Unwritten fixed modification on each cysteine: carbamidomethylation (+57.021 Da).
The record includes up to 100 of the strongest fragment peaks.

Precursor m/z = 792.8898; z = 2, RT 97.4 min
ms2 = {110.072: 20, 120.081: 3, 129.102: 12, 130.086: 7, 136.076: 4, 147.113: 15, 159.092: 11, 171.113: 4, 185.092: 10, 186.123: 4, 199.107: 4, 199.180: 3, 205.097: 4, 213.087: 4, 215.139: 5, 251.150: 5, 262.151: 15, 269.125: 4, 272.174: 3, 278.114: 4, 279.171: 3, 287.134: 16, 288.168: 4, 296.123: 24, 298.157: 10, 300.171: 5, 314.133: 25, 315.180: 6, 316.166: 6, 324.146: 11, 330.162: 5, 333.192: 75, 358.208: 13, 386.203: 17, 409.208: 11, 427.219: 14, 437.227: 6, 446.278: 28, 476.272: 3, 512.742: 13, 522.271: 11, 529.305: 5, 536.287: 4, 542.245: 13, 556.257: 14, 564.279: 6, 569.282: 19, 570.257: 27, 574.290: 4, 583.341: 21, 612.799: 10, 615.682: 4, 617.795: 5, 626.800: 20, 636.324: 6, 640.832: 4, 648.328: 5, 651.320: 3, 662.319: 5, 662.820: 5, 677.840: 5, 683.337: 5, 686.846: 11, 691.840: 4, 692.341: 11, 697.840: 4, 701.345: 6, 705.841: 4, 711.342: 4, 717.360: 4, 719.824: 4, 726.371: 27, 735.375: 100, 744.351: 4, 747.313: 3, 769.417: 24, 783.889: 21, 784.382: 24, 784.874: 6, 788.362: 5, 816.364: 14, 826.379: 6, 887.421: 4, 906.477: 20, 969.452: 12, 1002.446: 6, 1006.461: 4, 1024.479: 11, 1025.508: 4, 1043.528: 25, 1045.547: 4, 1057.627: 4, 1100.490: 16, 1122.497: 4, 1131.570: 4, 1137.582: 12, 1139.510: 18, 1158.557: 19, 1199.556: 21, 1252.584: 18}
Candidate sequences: {"DPTLDHHWHLWK": 0.99}
Mods: none
Mass error: +1.1 ppm
Cleavages seen: 11 of 11
From protein: Cathepsin S (CTSS, P25774)
Position in protein: 21-32
Precursor neutral mass: 1583.765 Da
Ion assignments:
- 735.375: y11^2
- 333.192: y2
- 446.278: y3
- 726.371: y11-H2O^2
- 570.257: b9^2
- 314.133: b3
- 1043.528: y7
- 769.417: y5
- 784.382: prec-NH3^2
- 296.123: b3-H2O
- 583.341: y4
- 783.889: prec-H2O^2
- 110.072: H immonium
- 626.800: b10^2
- 906.477: y6
- 1158.557: y8
- 1139.510: b9
- 1252.584: b10
- 147.113: y1
- 427.219: b4
- 816.364: b7
- 542.245: b5
- 129.102: y1-H2O
- 409.208: b4-H2O
- 522.271: y7^2
- 686.846: y10^2
- 324.146: int. HW
- 159.092: W immonium
- 185.092: a2
- 130.086: y1-NH3
- 437.227: int. WHL
- 315.180: y2-H2O
- 636.324: y9^2
- 1002.446: b8
- 316.166: y2-NH3
- 564.279: int. PTLDH
- 300.171: int. LW
- 251.150: int. HL
- 677.840: y10-H2O^2
- 215.139: int. TL
- 617.795: b10-H2O^2
- 199.107: int. PT
- 213.087: b2
- 719.824: b11^2
- 171.113: int. PT-CO
- 574.290: int. HWHL
- 272.174: int. LW-CO

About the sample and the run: Origin (species): Homo sapiens. The sample: material: peripheral blood mononuclear cell nuclear extract; treatment: none (nuclear proteome); extract: nuclear extract, FASP digest; method: label-free, SAX fractionation; fraction: SAX pH 5. Digestion of the proteins employed trypsin. Fragmented by HCD.